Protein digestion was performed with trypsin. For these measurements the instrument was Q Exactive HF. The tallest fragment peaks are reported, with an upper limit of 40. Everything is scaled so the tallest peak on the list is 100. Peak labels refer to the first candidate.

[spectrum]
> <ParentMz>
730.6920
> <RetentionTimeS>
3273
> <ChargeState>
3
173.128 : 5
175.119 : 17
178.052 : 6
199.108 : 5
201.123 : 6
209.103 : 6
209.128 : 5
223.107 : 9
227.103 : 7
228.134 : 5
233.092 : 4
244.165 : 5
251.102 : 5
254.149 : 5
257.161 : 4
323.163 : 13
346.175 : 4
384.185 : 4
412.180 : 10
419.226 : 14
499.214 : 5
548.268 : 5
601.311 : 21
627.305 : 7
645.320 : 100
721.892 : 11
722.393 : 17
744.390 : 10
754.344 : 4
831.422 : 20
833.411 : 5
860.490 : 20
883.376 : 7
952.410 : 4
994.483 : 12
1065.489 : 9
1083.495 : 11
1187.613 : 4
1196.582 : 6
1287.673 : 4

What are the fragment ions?
y4 = 419.226; y5 +E = 548.268; y6 +P = 645.320; y6++ = 323.163; y7 +V = 744.390; y8 +S = 831.422; y9 +Y = 994.483; b2 +SY = 251.102; b6 = 754.344; b7 +E = 883.376; b9 +LS = 1083.495; b10 +L = 1196.582; y6-H2O = 627.305; b2-H2O = 233.092; b9-H2O = 1065.489; a2 = 223.107; int. LS-CO = 173.128; int. PE-CO = 199.108; int. LS = 201.123; int. PE = 227.103; int. PEGQ = 412.180; int. PEGQS = 499.214

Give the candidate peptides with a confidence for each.
SYM[+15.9949]KIDELSLYSVPEGQSK
Posterior probability: 0.98
Also possible: none

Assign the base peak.
m/z 645.320 corresponds to y6, i.e. the last 6 residues (PEGQSK), charge 1+.

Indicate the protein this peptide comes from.
MICOS complex subunit (Apoo, M0R7V3), residues 33 to 51.